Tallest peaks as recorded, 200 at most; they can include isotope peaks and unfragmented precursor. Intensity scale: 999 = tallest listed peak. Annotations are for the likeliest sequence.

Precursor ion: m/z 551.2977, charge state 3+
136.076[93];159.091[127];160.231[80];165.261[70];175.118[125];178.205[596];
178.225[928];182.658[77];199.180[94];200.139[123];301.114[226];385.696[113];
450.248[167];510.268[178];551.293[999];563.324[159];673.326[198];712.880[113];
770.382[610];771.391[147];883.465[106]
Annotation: 175.12: y1 +R, 510.27: y4 +STF, 673.33: y5 +Y, 770.38: y6 +P, 385.70: y6²⁺, 883.47: y7 +L, 301.11: b3 +AND, 136.08: immonium Y, 771.39: y6 isotope
Ranking: {"ANDILK(gg)LPYSTFR": "99%"}
Modifications: a diglycine remnant of ubiquitin on K6 | Chemical formula: C75H118N20O22 | Mass error: -1.0 ppm | Matched intensity: 34% | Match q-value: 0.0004 | Measured neutral mass: 1650.871 Da | Stretches of unproven order: A1-D3, I4-K6, S10-F12

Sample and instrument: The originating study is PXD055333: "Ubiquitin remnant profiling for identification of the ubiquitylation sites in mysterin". Organism of origin: Homo sapiens. Recorded for this sample: strain: HEK293T; material: cells; genotype: mysterin RING finger mutant (H4014N) overexpression; extract: K-ε-GG ubiquitin remnant peptide enrichment. The proteins underwent trypsin digestion. MS/MS on Orbitrap Fusion Lumos, fragmentation by HCD.